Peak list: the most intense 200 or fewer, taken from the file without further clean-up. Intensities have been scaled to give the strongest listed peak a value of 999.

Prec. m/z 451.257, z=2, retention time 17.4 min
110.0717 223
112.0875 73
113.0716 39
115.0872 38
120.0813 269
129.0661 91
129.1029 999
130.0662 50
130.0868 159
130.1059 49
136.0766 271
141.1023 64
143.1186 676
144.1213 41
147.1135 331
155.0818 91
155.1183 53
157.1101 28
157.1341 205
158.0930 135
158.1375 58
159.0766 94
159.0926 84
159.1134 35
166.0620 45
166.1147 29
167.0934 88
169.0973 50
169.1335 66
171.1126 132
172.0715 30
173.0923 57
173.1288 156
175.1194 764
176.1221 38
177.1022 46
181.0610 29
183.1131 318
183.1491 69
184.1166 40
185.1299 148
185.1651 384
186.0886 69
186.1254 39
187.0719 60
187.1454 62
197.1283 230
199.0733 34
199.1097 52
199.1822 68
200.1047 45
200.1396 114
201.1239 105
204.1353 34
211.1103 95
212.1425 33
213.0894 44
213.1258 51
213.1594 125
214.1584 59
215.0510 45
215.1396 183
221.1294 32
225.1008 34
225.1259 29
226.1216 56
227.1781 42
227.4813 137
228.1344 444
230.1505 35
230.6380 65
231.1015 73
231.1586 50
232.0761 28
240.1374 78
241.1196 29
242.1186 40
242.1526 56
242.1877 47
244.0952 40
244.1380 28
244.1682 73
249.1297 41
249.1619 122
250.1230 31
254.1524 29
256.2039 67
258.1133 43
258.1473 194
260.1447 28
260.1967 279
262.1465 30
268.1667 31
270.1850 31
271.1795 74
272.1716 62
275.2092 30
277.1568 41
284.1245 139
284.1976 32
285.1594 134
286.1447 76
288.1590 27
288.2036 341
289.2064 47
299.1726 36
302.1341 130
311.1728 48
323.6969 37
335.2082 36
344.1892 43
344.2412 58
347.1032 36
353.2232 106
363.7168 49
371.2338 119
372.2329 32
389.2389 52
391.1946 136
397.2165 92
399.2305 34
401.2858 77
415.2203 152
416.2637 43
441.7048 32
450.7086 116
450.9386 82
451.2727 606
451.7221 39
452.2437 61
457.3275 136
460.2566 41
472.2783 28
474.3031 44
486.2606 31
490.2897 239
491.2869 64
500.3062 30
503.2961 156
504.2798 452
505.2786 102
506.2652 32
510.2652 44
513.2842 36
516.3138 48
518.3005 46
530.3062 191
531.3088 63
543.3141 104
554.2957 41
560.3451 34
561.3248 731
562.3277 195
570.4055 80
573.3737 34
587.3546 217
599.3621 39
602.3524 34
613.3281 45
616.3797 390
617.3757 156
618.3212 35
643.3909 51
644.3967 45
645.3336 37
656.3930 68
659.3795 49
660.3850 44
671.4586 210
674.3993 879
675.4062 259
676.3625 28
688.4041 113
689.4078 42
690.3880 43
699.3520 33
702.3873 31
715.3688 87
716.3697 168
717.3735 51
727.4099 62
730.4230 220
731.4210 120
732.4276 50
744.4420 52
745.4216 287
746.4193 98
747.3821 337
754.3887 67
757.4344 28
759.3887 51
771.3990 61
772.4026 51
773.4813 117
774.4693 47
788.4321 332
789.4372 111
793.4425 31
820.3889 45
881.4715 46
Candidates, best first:
1. [Carbamidomethyl]-VELSQLR	0.85
Molecular formula: C38H68N12O13
Explained intensity: 17%
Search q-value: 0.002
Observed mass: 900.499 Da
Order taken from the database: none
Fragment annotation: 175.1194 is y1; 288.2036 is y2; 416.2637 is y3; 503.2961 is y4; 616.3797 is y5; 745.4216 is y6; 486.2606 is b4; 157.1101 is y1-H2O; 158.0930 is y1-NH3; 271.1795 is y2-NH3; 129.1029 is a1; 258.1473 is a2; 371.2338 is a3; 112.0875 is immonium R-NH3; 130.1059 is a1 13C; 176.1221 is y1 13C; 289.2064 is y2 13C; 746.4193 is y6 13C

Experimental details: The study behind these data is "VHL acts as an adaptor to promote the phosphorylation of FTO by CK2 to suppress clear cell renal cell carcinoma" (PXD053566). Sample species: Homo sapiens. Digestion enzyme: trypsin. How were the spectra acquired? On Q Exactive HF, using HCD.